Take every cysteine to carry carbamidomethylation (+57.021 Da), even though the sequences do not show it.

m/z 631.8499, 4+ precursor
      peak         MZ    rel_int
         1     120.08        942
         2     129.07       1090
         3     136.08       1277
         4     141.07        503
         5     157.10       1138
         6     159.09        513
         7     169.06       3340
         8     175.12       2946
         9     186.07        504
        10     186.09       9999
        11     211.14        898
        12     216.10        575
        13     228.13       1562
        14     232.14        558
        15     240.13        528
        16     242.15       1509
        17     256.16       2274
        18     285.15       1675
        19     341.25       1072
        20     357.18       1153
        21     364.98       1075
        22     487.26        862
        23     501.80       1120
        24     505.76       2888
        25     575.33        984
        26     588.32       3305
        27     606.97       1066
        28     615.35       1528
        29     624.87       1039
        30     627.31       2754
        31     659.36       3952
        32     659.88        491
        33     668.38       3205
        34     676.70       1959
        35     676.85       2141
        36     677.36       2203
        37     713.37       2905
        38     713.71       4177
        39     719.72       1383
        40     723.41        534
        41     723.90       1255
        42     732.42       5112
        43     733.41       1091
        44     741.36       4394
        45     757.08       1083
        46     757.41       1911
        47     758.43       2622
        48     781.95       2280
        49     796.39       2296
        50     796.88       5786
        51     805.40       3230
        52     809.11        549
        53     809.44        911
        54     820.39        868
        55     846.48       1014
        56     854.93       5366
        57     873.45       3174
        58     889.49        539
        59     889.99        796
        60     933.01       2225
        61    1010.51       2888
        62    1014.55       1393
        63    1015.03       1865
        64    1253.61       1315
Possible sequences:
- VGVIQYSSQVQSVFPLRAFSRR (confidence 99%)
PTMs: none
Formula: C114H182N34O31
Explained intensity: 28%
Protein match: Matrilin-4 (MATN4, O95460)
Protein's organism: Homo sapiens
Measured neutral mass: 2523.370 Da
Peaks accounted for: immonium F = 120.08 | immonium Y = 136.08 | b2 = 157.10 | y1 = 175.12 | b3 = 256.16 | y8^2+ = 501.80 | y9^2+ = 575.33 | y10^2+ = 624.87 | y11-17^2+ = 659.88 | y11^2+ = 668.38 | y17^3+ = 676.70 | y12-18^2+ = 723.41 | y12-17^2+ = 723.90 | y12^2+ = 732.42 | y19^3+ = 757.08 | y19^3+ M+1 = 757.41 | y13^2+ = 781.95 | y21^3+ = 809.11 | y21^3+ M+1 = 809.44 | y15^2+ = 889.49 | y15^2+ M+1 = 889.99 | y16^2+ = 933.01 | y17^2+ = 1014.55

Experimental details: The sample material stems from Homo sapiens. Enzyme used for proteolysis: trypsin. The peptide ions were fragmented by HCD.